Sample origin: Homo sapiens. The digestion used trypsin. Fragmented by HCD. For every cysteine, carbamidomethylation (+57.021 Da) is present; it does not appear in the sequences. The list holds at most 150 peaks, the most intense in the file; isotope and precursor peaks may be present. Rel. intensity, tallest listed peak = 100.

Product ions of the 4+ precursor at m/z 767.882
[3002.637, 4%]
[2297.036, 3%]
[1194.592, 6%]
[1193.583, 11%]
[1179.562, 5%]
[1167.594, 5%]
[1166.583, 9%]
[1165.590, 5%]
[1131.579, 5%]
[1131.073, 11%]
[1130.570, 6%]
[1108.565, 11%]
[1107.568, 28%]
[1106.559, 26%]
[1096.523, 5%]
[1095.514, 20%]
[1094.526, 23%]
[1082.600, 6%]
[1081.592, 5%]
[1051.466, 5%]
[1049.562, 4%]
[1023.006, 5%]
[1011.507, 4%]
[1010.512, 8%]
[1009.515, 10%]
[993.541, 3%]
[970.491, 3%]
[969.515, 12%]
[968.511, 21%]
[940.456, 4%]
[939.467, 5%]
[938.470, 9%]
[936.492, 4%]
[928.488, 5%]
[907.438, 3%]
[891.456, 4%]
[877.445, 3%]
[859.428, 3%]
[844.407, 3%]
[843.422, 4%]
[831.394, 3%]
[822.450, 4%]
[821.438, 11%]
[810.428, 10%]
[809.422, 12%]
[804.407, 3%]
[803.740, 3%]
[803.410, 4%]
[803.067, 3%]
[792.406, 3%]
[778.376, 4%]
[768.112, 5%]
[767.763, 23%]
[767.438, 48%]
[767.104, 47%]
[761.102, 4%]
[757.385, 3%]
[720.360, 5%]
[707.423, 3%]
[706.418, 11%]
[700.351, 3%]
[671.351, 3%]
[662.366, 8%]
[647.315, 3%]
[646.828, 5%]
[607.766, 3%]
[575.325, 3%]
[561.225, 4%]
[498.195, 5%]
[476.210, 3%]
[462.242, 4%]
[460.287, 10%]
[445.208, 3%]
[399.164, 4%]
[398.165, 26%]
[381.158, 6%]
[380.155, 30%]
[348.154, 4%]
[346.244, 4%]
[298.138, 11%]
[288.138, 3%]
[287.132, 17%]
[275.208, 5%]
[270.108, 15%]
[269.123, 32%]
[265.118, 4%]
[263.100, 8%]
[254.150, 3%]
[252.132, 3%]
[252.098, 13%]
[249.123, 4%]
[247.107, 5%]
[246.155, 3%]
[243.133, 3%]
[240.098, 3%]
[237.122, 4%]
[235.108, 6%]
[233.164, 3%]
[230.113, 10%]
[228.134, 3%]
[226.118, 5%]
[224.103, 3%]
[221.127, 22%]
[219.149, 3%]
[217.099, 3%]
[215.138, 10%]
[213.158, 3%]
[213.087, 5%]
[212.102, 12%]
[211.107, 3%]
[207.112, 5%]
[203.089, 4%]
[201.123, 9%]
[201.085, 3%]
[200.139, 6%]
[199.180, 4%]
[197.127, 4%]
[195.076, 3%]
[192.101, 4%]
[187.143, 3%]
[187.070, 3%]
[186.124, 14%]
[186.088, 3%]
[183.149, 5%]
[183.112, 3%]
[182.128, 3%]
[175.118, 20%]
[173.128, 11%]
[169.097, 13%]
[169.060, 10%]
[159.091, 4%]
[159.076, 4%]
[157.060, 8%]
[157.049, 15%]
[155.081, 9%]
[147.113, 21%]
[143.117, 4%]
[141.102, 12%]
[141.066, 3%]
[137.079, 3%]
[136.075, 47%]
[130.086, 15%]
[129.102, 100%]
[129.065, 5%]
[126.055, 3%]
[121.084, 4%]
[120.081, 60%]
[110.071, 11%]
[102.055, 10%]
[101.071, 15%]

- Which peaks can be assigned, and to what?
  147.113 y1 | 275.208 y2 | 346.244 y3 | 460.287 y4 | 706.418 y6 | 821.438 y7 | 968.511 y8 | 1081.592 y9 | 1130.570 y19^2+ | 803.067 y20^3+ | 169.060 b2 | 270.108 b3 | 398.165 b4 | 561.225 b5 | 129.102 y1-H2O | 130.086 y1-NH3 | 252.098 b3-H2O | 380.155 b4-H2O | 141.066 a2 | 269.123 int GTQ-H2O | 287.132 int GTQ | 476.210 int DFVN | 101.071 imm(Q) | 102.055 imm(E) | 120.081 imm(F) | 136.075 imm(Y) | 121.084 imm(F) isotope | 137.079 imm(Y) isotope | 288.138 int GTQ isotope | 381.158 b4-H2O isotope | 707.423 y6 isotope | 969.515 y8 isotope | 1082.600 y9 isotope | 1131.073 y19^2+ isotope | 1131.579 y19^2+ 2nd isotope

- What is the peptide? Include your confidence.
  {"[Gln->pyro-Glu]-QGTQYTFSSIEREEYGKLFDFVNAKK": "secure, 99%"}

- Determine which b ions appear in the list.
  b2, b3, b4 and b5.

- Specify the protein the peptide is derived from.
  FACT complex subunit SSRP1 (SSRP1, Q08945), residues 397 to 422.